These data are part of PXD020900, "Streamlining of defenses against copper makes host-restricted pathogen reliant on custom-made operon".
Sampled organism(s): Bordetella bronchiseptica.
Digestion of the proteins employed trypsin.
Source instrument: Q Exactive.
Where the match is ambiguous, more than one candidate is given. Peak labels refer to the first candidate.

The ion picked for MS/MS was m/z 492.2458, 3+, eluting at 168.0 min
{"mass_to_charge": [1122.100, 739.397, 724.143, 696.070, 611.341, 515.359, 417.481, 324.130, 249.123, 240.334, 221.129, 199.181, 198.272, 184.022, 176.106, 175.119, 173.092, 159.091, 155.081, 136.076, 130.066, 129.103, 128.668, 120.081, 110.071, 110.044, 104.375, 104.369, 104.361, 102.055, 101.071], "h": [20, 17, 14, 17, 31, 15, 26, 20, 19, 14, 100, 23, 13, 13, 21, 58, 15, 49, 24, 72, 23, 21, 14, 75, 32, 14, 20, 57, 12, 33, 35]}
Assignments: 221.129 a2 | 120.081 Imm-F | 175.119 y1 | 159.091 Imm-W | 101.071 Imm-Q | 102.055 Imm-E | 110.071 Imm-H | 611.341 y4 | 249.123 b2 | 739.397 y5
Call: TFAETWQWLHR - probable, 90%
Calculated monoisotopic mass: 1473.7153 Da; Explained intensity: 49%; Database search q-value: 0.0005; Species: Bordetella bronchiseptica; Residues whose order the peaks leave open: T1-F2, A3-W6, W8-H10